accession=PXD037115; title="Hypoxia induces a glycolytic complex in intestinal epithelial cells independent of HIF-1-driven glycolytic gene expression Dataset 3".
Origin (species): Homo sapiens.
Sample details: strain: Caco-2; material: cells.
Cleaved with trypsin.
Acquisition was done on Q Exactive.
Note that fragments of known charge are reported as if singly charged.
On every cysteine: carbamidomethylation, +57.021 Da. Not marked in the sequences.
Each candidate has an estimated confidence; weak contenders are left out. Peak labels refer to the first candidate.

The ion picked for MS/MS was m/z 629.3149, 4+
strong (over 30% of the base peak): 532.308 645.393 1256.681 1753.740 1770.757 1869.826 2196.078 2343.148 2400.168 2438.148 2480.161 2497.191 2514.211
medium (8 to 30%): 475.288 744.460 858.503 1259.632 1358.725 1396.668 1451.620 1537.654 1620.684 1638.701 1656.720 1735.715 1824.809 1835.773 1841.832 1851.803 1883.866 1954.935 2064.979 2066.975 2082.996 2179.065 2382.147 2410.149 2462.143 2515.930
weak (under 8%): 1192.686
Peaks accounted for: 475.29 = y4 | 532.31 = y5 | 645.39 = y6 | 744.46 = y7 | 858.50 = y8 | 1358.73 = y13 | 1451.62 = b13-NH3 | 1537.65 = b14-H2O | 1638.70 = b15-H2O | 1656.72 = b15 | 1753.74 = b16-NH3 | 1770.76 = b16 | 1841.83 = a17 | 1851.80 = b17-H2O | 1869.83 = b17 | 1954.94 = y18 | 2064.98 = y19-H2O | 2083.00 = y19 | 2179.07 = y20-NH3 | 2196.08 = y20 | 2343.15 = y21 | 2382.15 = y22-H2O | 2400.17 = y22 | 2514.21 = precursor
Sequence: NGFIQSLKDDPSQSTNVLGEAKK and a potassium ion in place of a proton (+37.956 Da), position not fixed by the fragments (very likely, 90%)